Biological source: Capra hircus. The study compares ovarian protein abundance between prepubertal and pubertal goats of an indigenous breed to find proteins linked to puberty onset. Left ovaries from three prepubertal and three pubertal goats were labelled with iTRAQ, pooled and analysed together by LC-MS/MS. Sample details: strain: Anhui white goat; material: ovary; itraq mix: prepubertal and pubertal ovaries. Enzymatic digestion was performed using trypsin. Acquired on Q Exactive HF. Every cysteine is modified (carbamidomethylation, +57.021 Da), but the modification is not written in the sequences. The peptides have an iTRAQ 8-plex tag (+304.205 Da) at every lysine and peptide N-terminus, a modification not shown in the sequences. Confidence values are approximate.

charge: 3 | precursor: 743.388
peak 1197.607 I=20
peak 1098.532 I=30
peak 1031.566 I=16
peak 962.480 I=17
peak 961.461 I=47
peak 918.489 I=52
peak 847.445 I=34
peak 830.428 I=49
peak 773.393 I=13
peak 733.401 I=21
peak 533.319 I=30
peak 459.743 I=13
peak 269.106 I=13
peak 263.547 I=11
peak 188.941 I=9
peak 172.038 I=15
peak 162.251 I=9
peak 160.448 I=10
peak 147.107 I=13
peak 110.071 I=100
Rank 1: LDAENAIVHMGGQWLGGR, 0.99
Molecular formula: C90[13C]7H154N29[15N]O28S
Monoisotopic mass: 2227.1475 Da
Matched intensity: 81%
Backbone bonds with an ion: 9 of 17
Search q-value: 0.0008
Protein: Nucleolysin TIAR (TIAL1, A0A8C2R586)
Position in protein: 166-183
Precursor neutral mass: 2227.142 Da
Labelled peaks:
110.071,Imm-H
269.106,internal-HM
533.319,b2
733.401,b4
773.393,y7
830.428,y8
847.445,b5
918.489,b6
961.461,y9
1031.566,b7
1098.532,y10
1197.607,y11